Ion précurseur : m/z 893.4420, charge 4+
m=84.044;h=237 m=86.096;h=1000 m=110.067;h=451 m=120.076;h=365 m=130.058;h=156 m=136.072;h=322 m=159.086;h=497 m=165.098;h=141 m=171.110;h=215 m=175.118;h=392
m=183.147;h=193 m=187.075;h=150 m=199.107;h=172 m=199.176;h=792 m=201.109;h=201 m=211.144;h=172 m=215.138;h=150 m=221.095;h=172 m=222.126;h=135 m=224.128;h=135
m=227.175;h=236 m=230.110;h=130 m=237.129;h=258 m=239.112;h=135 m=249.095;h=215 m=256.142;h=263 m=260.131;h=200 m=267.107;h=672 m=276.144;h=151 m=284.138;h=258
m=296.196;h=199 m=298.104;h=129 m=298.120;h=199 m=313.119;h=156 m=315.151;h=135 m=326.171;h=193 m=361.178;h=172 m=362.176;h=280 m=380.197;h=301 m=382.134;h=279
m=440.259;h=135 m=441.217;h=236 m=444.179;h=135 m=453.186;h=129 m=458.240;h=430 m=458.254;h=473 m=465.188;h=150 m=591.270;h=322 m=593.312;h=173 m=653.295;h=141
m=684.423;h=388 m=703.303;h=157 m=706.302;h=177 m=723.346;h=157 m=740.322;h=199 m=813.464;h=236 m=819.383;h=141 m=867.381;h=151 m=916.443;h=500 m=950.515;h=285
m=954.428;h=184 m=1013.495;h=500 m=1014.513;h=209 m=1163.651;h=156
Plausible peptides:
* IISSPTWSGLEDEHVSYNAGYTNVHELIPWR	60%
* another sequence or form	40%
Measured neutral mass: 3569.739 Da
Ion assignments:
175.118  y(1)
458.254  y(3)
684.423  y(5)
813.464  y(6)
950.515  y(7)
1163.651  y(9)
227.175  b(2)
441.217  y(3)-17
296.196  b(3)-18
380.197  internal HEL
382.134  internal DEH
84.044  imm(E-18)
86.096  imm(L/I)

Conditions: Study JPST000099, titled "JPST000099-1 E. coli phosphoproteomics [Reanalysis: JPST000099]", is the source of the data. The sample originates from Escherichia coli. Experimental condition: extract: phosphopeptide enrichment. The enzyme used for digestion was trypsin. Mass spectrometer used: TripleTOF 5600.